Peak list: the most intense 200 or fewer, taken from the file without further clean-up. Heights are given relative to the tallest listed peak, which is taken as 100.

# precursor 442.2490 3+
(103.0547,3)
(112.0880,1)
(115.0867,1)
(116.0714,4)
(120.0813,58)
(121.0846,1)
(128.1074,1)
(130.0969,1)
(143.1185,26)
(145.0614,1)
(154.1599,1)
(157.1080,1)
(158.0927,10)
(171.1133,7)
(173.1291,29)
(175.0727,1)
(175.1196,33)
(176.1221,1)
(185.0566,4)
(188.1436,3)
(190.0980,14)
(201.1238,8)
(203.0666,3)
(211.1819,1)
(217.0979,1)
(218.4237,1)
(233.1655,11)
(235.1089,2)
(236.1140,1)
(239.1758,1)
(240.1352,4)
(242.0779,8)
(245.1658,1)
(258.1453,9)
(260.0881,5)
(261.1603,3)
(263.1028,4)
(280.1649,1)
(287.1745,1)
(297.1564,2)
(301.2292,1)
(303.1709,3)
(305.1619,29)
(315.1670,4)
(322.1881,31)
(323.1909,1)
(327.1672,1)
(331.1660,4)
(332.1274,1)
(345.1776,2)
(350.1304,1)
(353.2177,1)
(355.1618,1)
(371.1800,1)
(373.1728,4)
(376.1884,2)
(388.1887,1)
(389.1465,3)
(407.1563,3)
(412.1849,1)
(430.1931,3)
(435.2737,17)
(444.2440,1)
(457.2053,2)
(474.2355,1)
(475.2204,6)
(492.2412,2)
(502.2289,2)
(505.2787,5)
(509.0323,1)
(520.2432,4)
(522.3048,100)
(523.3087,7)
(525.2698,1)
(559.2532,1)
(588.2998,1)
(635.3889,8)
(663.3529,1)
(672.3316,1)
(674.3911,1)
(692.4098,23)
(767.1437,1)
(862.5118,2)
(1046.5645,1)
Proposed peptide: IFDSGLGISIFR
P(correct): 0.99
Modifications: none | Molecular formula: C62H97N15O17 | Theoretical neutral mass: 1323.7187 Da | From protein: Knotted carbamoyltransferase YgeW (ygeW, A0A0B7GWW4) | Measured neutral mass: 1323.725 Da
Peak annotations:
y1	175.1196
y2	322.1881
y3	435.2737
y4	522.3048
y5	635.3889
y6	692.4098
y8	862.5118
b2	261.1603
b3	376.1884
b5	520.2432
y1-H2O	157.1080
y1-NH3	158.0927
y2-NH3	305.1619
y4-NH3	505.2787
y10-H2O	1046.5645
b5-H2O	502.2289
b7-H2O	672.3316
a2	233.1655
GL-CO internal	143.1185
SG internal	145.0614
GL internal	171.1133
IS-CO internal	173.1291
DS-CO internal	175.0727
DS-H2O internal	185.0566
IS internal	201.1238
DS internal	203.0666
FD-CO internal	235.1089
SGL-H2O internal	240.1352
DSG-H2O internal	242.0779
SGL internal	258.1453
DSG internal	260.0881
FD internal	263.1028
SGLG internal	315.1670
DSGL internal	373.1728
FDSG internal	407.1563
immonium R-NH3	112.0880
immonium F	120.0813
immonium F isotope	121.0846
y1 isotope	176.1221
FD-CO internal isotope	236.1140
y2 isotope	323.1909
y4 isotope	523.3087

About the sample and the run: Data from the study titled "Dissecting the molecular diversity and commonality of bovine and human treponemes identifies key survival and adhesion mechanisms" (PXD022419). Conditions of this sample: material: cell pellet. Protease for the digest: trypsin. Note that the instrument was Q Exactive.